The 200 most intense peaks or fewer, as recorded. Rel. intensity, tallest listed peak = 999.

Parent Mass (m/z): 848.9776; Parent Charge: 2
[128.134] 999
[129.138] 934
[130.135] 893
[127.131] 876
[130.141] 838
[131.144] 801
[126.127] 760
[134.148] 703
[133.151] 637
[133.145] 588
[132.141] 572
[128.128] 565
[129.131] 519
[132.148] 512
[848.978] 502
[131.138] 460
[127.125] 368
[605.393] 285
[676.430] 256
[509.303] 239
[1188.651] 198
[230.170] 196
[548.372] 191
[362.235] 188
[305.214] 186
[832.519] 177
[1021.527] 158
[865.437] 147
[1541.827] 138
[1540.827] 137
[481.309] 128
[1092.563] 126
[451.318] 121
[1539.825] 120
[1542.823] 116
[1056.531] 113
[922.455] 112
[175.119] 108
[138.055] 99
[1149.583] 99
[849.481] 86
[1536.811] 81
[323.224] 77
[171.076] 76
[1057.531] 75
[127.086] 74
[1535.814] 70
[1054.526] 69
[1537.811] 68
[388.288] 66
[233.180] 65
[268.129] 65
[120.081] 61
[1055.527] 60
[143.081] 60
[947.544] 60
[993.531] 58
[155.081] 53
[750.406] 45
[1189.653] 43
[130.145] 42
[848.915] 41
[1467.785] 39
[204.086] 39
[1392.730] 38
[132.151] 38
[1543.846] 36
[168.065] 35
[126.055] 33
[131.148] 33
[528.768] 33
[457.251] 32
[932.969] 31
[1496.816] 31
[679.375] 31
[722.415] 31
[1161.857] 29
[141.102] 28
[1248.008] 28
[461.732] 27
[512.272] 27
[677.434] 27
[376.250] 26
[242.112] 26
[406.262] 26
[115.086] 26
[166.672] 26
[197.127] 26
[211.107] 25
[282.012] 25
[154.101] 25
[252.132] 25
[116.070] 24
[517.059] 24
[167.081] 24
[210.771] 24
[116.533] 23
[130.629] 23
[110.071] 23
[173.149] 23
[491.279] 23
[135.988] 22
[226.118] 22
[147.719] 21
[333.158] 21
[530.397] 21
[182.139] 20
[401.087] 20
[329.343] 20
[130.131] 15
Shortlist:
* [TMTpro]-GFP[Oxidation]GADGVAGPK[TMTpro]: 75%
Explained peaks: imm F (120.081); reporter ion (126.127); internal-GP-CO (127.086); reporter ion (127.125); reporter ion (127.131); reporter ion (128.128); reporter ion (128.134); reporter ion (129.131); reporter ion (129.138); reporter ion (130.131); reporter ion (130.135); reporter ion (130.141); reporter ion (130.145); reporter ion (131.138); reporter ion (131.144); reporter ion (131.148); reporter ion (132.141); reporter ion (132.148); reporter ion (132.151); reporter ion (133.145); reporter ion (133.151); reporter ion (134.148); internal-P[Oxidation]G-CO (143.081); internal-GP (155.081); internal-P[Oxidation]G (171.076); internal-AGP (226.118); internal-P[Oxidation]GA (242.112); intact tag (305.214); b1 (362.235); y1 (451.318); a2 (481.309); b2 (509.303); y2 (548.372); y3 (605.393); y4 (676.430); y4 iso1 (677.434); b4 (679.375); a5 (722.415); b5 (750.406); y6 (832.519); precursor++ (848.978); precursor++ iso1 (849.481); b6 (865.437); b7 (922.455); y7 (947.544); a8 (993.531); b8 (1021.527); b9 (1092.563); b10 (1149.583); y10 (1188.651); y10 iso1 (1189.653)

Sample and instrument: The sample comes from Homo sapiens. Proteins were cut into peptides with trypsin. Data were collected with HCD fragmentation on Orbitrap Exploris 480.